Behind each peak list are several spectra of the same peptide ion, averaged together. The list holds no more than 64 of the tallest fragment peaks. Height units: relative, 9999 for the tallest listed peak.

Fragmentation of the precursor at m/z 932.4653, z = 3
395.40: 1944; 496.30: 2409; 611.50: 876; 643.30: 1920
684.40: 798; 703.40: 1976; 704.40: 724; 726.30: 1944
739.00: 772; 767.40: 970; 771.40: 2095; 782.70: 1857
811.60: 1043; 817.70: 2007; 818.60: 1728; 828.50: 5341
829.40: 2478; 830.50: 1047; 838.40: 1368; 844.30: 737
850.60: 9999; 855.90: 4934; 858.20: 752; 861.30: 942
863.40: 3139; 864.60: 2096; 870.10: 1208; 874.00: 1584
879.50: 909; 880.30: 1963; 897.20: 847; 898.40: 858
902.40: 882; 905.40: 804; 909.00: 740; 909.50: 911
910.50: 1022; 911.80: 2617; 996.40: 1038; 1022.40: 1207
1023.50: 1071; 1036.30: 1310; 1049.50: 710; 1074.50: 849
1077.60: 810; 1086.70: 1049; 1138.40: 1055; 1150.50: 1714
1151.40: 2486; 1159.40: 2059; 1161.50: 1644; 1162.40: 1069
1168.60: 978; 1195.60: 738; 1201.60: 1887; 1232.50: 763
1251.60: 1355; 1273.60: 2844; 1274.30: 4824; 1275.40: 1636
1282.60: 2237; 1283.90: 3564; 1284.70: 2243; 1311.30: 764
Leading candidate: SAAPGGGSVAAAVAALGAALASM[+15.9949]VGQM[+15.9949]TYGR
Assignment confidence: almost certain, 99%
Modifications: oxidation on M23 and oxidation on M27
Calculated mass: 2794.3742 Da
Share of listed intensity explained: 26%
Ion assignments: {"496.30": "y4", "643.30": "y5", "684.40": "b9", "771.40": "y6", "782.70": "b20²⁺", "828.50": "y7", "879.50": "b12-H2O", "909.50": "y8-H2O", "910.50": "y8-NH3", "1049.50": "b14-H2O", "1074.50": "y9", "1161.50": "y10", "1162.40": "y10 M+1", "1232.50": "y11", "1282.60": "b29²⁺", "1283.90": "y28²⁺", "1311.30": "b30²⁺"}

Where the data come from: Taxonomy: Rattus norvegicus. The data were collected using CID fragmentation. Fragments were measured at unit resolution, so match them within 0.5 m/z.